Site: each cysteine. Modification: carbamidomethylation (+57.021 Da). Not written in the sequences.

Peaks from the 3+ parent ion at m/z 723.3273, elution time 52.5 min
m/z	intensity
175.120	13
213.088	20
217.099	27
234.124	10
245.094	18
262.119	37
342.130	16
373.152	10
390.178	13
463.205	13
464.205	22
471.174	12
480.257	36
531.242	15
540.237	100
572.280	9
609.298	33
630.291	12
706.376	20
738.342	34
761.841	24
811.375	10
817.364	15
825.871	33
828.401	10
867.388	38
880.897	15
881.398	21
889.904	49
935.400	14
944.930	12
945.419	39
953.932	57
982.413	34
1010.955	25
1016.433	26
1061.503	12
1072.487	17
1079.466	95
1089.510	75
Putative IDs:
  FNQQQRTGEPDEEEGTFR, probability 0.99
Modified residues: none
Elemental formula: C90H134N28O35
Calculated mass: 2166.9566 Da
Precursor error: +1.6 ppm
Cleavages seen: 12 of 17
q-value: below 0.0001
Taxon: Mus musculus
Fragment matches:
175.120 → y1
213.088 → int. PD
234.124 → a2
245.094 → b2-NH3
262.119 → b2
342.130 → int. EPD
373.152 → b3-NH3
390.178 → b3
471.174 → int. EPDE
480.257 → y4
540.237 → y9^2+
609.298 → y5
738.342 → y6
761.841 → y13^2+
817.364 → y14-NH3^2+
825.871 → y14^2+
867.388 → y7
880.897 → y15-H2O^2+
881.398 → y15-H2O^2+ isotope
889.904 → y15^2+
944.930 → y16-H2O^2+
945.419 → y16-NH3^2+
953.932 → y16^2+
982.413 → y8
1010.955 → y17^2+
1072.487 → b9-NH3
1079.466 → y9
1089.510 → b9

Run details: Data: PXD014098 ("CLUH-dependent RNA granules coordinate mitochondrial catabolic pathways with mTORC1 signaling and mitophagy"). Source organism: Mus musculus. The sample: material: primary hepatocytes; genotype: liver-specific Cluh knockout. The peptides come from proteins digested with trypsin. Spectra were recorded on Q Exactive using HCD fragmentation.